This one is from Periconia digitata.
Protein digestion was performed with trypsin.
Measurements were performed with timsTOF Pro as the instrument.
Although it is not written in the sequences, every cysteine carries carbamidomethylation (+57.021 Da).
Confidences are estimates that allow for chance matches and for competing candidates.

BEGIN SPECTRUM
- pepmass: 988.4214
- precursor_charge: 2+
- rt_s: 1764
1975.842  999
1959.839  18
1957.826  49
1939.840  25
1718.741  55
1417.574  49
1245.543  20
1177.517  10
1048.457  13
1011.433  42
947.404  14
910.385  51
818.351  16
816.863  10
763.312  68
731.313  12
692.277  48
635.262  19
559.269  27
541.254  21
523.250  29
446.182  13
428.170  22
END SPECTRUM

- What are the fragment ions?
  635.262: y5; 692.277: y6; 763.312: y7; 910.385: y8; 1011.433: y9; 1245.543: y11; 1417.574: y13; 1718.741: y16; 446.182: b4; 559.269: b5; 731.313: b7; 818.351: b8; 428.170: b4-H2O; 541.254: b5-H2O; 947.404: b9-H2O; 1048.457: b10-H2O; 1975.842: prec

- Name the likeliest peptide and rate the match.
  EQSTIGDSFTFAGSDEER (prob. 99%)

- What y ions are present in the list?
  y5, y6, y7, y8, y9, y11, y13 and y16.